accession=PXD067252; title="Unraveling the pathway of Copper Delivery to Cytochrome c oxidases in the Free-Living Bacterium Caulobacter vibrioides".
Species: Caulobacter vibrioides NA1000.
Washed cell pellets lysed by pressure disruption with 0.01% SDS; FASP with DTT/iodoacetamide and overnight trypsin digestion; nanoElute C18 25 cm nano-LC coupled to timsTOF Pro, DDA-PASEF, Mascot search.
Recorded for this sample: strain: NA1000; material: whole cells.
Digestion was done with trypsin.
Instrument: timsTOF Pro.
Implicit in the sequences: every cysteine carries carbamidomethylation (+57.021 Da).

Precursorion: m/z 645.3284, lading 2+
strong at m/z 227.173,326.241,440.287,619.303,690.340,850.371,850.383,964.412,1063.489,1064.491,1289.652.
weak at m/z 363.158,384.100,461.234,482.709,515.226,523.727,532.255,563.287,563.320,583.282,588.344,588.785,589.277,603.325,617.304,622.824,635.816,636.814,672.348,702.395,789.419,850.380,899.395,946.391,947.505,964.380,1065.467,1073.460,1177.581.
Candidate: ILVNCAGTGN(+0.98)AAK
Confidence: very likely, 90%
Also possible: none
Modifications: deamidation on N10
Intensity explained: 62%
Cleavages seen: 7 of 12
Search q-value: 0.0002
From protein: 3-hydroxyacyl CoA dehydrogenase (CCNA_00123, A0A0H3C4J0)
Assigned peaks: 227.173 b2 | 326.241 b3 | 440.287 b4 | 461.234 y5 | 482.709 y10(2+) | 523.727 y11-NH3(2+) | 588.785 y12(2+) | 619.303 y7 | 636.814 precursor-NH3(2+) | 690.340 y8 | 850.371 y9 | 964.412 y10 | 1063.489 y11 | 1289.652 precursor